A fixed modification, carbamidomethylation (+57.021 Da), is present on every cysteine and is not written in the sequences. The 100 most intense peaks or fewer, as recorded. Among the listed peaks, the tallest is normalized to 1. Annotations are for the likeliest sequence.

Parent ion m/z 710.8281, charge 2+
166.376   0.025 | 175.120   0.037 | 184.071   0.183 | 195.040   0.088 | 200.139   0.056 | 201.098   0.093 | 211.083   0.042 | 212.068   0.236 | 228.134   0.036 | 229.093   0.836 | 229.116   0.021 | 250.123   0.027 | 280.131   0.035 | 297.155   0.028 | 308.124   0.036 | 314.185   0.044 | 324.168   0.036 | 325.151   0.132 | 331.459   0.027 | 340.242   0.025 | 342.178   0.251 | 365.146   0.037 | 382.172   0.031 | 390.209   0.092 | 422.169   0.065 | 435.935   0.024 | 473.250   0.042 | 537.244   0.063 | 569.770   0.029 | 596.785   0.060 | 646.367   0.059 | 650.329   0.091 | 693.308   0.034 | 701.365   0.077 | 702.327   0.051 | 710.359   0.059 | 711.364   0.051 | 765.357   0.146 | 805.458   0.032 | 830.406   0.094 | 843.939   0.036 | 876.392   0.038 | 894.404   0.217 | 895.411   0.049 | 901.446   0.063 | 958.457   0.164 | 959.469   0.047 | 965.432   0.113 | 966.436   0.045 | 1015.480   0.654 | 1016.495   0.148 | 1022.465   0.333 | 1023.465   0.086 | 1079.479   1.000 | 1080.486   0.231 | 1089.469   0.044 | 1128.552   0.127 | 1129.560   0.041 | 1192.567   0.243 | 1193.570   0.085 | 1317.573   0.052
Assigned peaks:
175.120 y_1
200.139 int NL-CO
201.098 a_2
211.083 b_2-H2O
212.068 b_2-NH3
228.134 int NL
229.093 b_2
314.185 a_3
324.168 b_3-H2O
325.151 b_3-NH3
342.178 b_3
382.172 b_4-NH3
390.209 y_3
473.250 y_4-CH4SO
537.244 y_4
596.785 y_11 2+
650.329 y_5
765.357 y_6
830.406 y_7-CH4SO
876.392 y_7-H2O
894.404 y_7
895.411 y_7 isotope
958.457 y_9-CH4SO
965.432 y_8
966.436 y_8 isotope
1015.480 y_10-CH4SO
1022.465 y_9
1023.465 y_9 isotope
1079.479 y_10
1080.486 y_10 isotope
1192.567 y_11
1193.570 y_11 isotope
Best hit: NNLGGAEDLM(+15.99)SQR
Probability: 99%
Could also be: none
Intensity explained: 78% | Backbone bonds with an ion: 10 of 12 | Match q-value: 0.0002 | Protein: Clathrin heavy chain (RvY_15748-1, A0A1D1W0K7) | Location: 362-374 | Measured neutral mass: 1419.642 Da | Order not shown by the fragments: S11-Q12

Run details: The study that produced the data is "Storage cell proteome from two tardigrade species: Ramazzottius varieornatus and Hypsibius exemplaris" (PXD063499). Organisms in this study: Ramazzottius varieornatus and Hypsibius exemplaris. Enzyme used for proteolysis: trypsin. Which instrument and fragmentation? Orbitrap Exploris 480 and HCD.